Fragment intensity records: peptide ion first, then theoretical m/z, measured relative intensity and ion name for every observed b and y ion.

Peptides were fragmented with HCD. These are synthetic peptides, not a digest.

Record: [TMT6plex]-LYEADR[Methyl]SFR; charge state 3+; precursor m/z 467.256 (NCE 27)
175.119	190 <y1>
290.172	1000 <y4(2+)>
322.187	20 <y2>
343.254	100 <b1>
347.685	20 <y5(2+)>
383.204	930 <y6(2+)>
409.219	130 <y3>
447.725	10 <y7(2+)>
496.274	60 <b6(2+)>
506.318	110 <b2>
529.257	70 <y8(2+)>
539.790	50 <b7(2+)>
579.336	10 <y4>
613.324	160 <b8(2+)>
635.360	210 <b3>
706.397	30 <b4>
821.424	150 <b5>

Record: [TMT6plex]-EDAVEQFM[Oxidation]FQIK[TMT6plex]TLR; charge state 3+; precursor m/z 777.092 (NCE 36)
175.119	769 <y1>
288.203	154 <y2>
359.213	308 <b1>
389.251	154 <y3>
430.300	77 <y5(2+)>
474.240	1000 <b2>
545.277	692 <b3>
567.863	231 <y7(2+)>
644.345	1000 <b4>
746.509	231 <y4>
773.388	923 <b5>
859.593	154 <y5>
901.446	923 <b6>
987.651	231 <y6>
1021.537	231 <b13(2+)>
1048.515	308 <b7>
1134.720	308 <y7>

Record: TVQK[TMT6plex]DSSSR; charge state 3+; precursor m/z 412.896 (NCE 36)
175.119	240 <y1>
201.123	170 <b2>
262.151	80 <y2>
349.183	140 <y3>
436.215	590 <y4>
454.754	430 <y6(2+)>
518.783	1000 <y7(2+)>
551.242	290 <y5>
568.317	80 <y8(2+)>

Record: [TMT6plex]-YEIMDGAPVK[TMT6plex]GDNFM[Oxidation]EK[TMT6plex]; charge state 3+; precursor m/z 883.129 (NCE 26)
376.276	380 <y1>
393.234	350 <b1>
505.318	150 <y2>
522.276	770 <b2>
635.360	400 <b3>
652.354	30 <y3>
721.889	50 <y8(2+)>
766.401	220 <b4>
781.936	240 <b10(2+)>
799.422	30 <y4>
810.447	80 <b11(2+)>
819.950	130 <y10(2+)>
867.960	420 <b12(2+)>
881.428	1000 <b5>
883.979	800 <y12(2+)>
913.465	110 <y5>
924.982	140 <b13(2+)>
938.449	290 <b6>
941.493	30 <y13(2+)>
998.516	90 <b14(2+)>
1007.013	40 <y14(2+)>
1009.486	520 <b7>
1028.492	20 <y6>
1063.555	40 <y15(2+)>
1072.034	20 <b15(2+)>
1085.513	70 <y7>
1106.539	30 <b8>
1128.076	30 <y16(2+)>
1136.555	40 <b16(2+)>
1205.607	210 <b9>
1562.865	20 <b10>

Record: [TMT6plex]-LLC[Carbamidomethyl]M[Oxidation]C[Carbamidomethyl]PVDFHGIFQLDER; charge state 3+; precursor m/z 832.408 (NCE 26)
175.119	62 <y1>
304.162	1000 <y2>
343.254	62 <b1>
419.188	31 <y3>
456.338	62 <b2>
532.273	31 <y4>
557.786	281 <y9(2+)>
616.369	31 <b3>
631.320	406 <y10(2+)>
660.331	62 <y5>
688.833	125 <y11(2+)>
759.859	281 <b10(2+)>
763.404	62 <b4>
786.894	125 <y13(2+)>
788.370	219 <b11(2+)>
807.400	281 <y6>
844.912	188 <b12(2+)>
918.446	62 <b13(2+)>
920.484	94 <y7>
923.435	188 <b5>
977.505	500 <y8>
982.475	62 <b14(2+)>
1096.531	469 <b16(2+)>
1114.564	125 <y9>
1161.052	62 <b17(2+)>
1234.583	156 <b8>
1261.632	31 <y10>
1376.659	62 <y11>
1381.652	62 <b9>

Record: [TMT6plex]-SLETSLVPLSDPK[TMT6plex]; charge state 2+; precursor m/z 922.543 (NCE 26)
317.202	20 <b1>
376.276	20 <y1>
430.286	20 <b2>
473.328	1000 <y2>
559.329	60 <b3>
588.355	20 <y3>
660.377	40 <b4>
675.387	20 <y4>
747.409	50 <b5>
860.493	140 <b6>
885.524	330 <y6>
959.561	500 <b7>
984.593	60 <y7>
1097.677	10 <y8>
1169.698	20 <b9>
1184.709	20 <y9>
1256.730	10 <b10>
1285.756	30 <y10>
1371.757	470 <b11>
1414.799	10 <y11>

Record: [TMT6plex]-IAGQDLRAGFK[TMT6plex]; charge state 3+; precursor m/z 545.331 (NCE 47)
262.176	20 <y2(2+)>
343.254	430 <b1>
376.276	280 <y1>
404.256	60 <y5(2+)>
414.291	240 <b2>
460.798	1000 <y6(2+)>
471.313	160 <b3>
492.295	30 <b7(2+)>
518.311	10 <y7(2+)>
523.344	90 <y2>
580.366	250 <y3>
599.371	120 <b4>
610.851	20 <y9(2+)>
646.370	70 <y10(2+)>
651.403	330 <y4>
714.398	530 <b5>
827.482	30 <b6>
1291.732	10 <y10>

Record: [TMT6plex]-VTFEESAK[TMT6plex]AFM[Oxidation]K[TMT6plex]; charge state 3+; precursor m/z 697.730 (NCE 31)
329.239	970 <b1>
376.276	320 <y1>
430.286	300 <b2>
523.311	120 <y2>
549.841	150 <y5(2+)>
577.355	150 <b3>
585.359	110 <y6(2+)>
628.875	390 <y7(2+)>
675.887	840 <b8(2+)>
693.397	450 <y8(2+)>
706.397	370 <b4>
711.406	710 <b9(2+)>
741.417	220 <y4>
757.918	140 <y9(2+)>
784.940	420 <b10(2+)>
831.452	220 <y10(2+)>
835.440	520 <b5>
858.458	170 <b11(2+)>
881.976	1000 <y11(2+)>
993.509	120 <b7>
1385.786	40 <y8>

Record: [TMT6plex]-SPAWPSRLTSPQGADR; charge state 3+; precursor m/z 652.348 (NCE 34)
175.119	1000 <y1>
181.095	10 <y3(2+)>
290.146	30 <y2>
317.202	530 <b1>
322.162	50 <y6(2+)>
365.678	20 <y7(2+)>
418.204	60 <y4>
485.292	340 <b3>
506.282	270 <b7(2+)>
546.263	20 <y5>
550.794	20 <y10(2+)>
562.824	30 <b8(2+)>
613.348	90 <b9(2+)>
642.836	200 <y12(2+)>
656.864	220 <b10(2+)>
671.371	510 <b4>
730.348	160 <y7>
735.876	50 <y13(2+)>
769.420	120 <b12(2+)>
771.395	30 <y14(2+)>
797.931	120 <b13(2+)>
819.921	570 <y15(2+)>
831.396	150 <y8>
833.449	80 <b14(2+)>
855.456	40 <b6>
890.963	530 <b15(2+)>
944.480	120 <y9>

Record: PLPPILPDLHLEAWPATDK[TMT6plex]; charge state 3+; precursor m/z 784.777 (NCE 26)
211.144	100 <b2>
308.197	43 <b3>
376.276	71 <y1>
380.724	271 <y5(2+)>
473.763	86 <y6(2+)>
491.303	29 <y2>
592.350	71 <y3>
663.387	71 <y4>
668.387	14 <b12(2+)>
703.906	43 <b13(2+)>
755.417	114 <y11(2+)>
760.440	1000 <y5>
796.945	29 <b14(2+)>
861.457	86 <y13(2+)>
917.999	43 <y14(2+)>
946.520	114 <y6>
974.541	29 <y15(2+)>
1017.557	71 <y7>
1023.067	271 <y16(2+)>
1071.594	429 <y17(2+)>
1146.599	57 <y8>

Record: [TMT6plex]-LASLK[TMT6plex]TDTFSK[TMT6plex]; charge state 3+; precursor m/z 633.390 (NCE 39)
343.254	520 <b1>
376.276	240 <y1>
414.291	260 <b2>
463.308	300 <y2>
486.336	170 <b5(2+)>
501.323	230 <b3>
536.860	60 <b6(2+)>
594.374	1000 <b7(2+)>
610.376	190 <y3>
614.407	120 <b4>
642.882	100 <y7(2+)>
644.897	120 <b8(2+)>
699.424	60 <y8(2+)>
711.424	560 <y4>
718.432	60 <b9(2+)>
742.940	150 <y9(2+)>
761.948	40 <b10(2+)>
778.458	270 <y10(2+)>
826.451	120 <y5>
927.498	150 <y6>
971.665	10 <b5>
1187.740	10 <b7>

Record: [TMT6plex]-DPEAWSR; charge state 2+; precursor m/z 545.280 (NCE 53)
175.119	740 <y1>
262.151	170 <y2>
345.197	1000 <b1>
442.250	150 <b2>
448.230	40 <y3>
519.267	190 <y4>
571.292	480 <b3>
642.330	90 <b4>
648.310	30 <y5>
745.363	240 <y6>

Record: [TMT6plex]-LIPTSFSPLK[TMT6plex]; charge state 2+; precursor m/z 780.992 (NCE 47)
343.254	1000 <b1>
376.276	340 <y1>
456.338	290 <b2>
489.360	60 <y2>
586.413	290 <y3>
654.439	30 <b4>
673.445	90 <y4>
741.471	40 <b5>
820.513	20 <y5>
888.539	10 <b6>
907.545	20 <y6>
1008.593	10 <y7>
1105.646	20 <y8>

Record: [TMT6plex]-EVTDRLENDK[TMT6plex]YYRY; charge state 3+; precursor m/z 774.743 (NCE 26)
359.213	100 <b1>
415.732	100 <b5(2+)>
511.287	400 <y5(2+)>
536.795	200 <b7(2+)>
625.822	100 <y7(2+)>
651.330	1000 <b9(2+)>
674.356	400 <b4>
824.936	700 <y10(2+)>
1021.567	300 <y5>